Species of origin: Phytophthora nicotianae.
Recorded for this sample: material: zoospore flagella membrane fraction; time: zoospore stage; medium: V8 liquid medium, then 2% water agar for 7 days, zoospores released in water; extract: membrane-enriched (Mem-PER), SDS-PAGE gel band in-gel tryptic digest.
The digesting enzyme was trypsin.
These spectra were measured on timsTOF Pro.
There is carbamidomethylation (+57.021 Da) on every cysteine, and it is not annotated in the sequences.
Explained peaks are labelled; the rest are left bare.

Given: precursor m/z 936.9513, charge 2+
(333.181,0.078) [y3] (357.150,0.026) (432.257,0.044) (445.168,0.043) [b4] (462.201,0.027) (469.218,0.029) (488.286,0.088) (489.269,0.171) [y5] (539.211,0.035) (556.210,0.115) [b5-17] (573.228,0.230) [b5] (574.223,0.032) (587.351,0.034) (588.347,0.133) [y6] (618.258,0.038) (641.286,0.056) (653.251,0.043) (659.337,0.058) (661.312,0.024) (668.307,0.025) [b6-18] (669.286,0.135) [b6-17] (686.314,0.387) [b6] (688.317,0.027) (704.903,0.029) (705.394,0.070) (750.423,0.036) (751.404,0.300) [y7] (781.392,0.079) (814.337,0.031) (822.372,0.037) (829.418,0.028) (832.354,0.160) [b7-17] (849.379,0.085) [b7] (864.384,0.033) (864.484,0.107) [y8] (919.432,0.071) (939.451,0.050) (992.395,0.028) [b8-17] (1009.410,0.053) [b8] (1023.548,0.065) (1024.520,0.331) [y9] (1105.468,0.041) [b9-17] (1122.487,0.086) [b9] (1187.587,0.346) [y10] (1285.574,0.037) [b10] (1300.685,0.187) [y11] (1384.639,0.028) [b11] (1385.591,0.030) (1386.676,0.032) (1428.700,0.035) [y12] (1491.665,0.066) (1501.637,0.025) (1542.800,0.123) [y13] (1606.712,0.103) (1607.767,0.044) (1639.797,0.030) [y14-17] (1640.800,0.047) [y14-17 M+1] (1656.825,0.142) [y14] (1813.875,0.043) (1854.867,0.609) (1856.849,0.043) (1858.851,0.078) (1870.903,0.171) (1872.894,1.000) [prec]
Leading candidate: DTNNQLYCIYVGVGQ[Deamidated]K (prob. 0.95)
Mods: deamidation on Q15
Error: +8.4 ppm
Matched intensity: 66%
Backbone bonds with an ion: 11 of 15
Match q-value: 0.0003
Protein match: ATP synthase subunit alpha (atp1, A0A222AK68)
Precursor neutral mass: 1871.888 Da